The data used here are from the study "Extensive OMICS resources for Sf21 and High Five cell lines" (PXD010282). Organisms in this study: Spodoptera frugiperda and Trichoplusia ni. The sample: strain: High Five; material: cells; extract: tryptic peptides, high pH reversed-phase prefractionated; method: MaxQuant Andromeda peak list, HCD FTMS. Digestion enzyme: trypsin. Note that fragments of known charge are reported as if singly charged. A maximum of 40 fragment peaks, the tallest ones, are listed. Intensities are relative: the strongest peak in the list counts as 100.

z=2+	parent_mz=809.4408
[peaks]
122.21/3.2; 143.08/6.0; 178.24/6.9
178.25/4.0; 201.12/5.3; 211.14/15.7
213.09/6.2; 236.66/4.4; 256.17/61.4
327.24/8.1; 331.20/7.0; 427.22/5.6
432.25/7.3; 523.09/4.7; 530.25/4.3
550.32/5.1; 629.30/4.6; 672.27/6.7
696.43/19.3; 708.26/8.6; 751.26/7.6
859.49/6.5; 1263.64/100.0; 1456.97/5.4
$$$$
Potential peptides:
1) AALVPDLTYIETPSK - 90%
Chemical formula: C74H120N16O24 | Explained intensity: 62% | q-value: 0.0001 | Protein match: Transcriptional activator Myb isoform X1 (LOC113499714, A0A7E5W619) | Location: 612-626 | Residues the ladder does not order: P5-E11, P13-K15
Assignments:
* 143.08 = b2
* 213.09 = internal PD
* 256.17 = b3
* 331.20 = y3
* 427.22 = internal PDLT
* 432.25 = y4
* 1263.64 = y11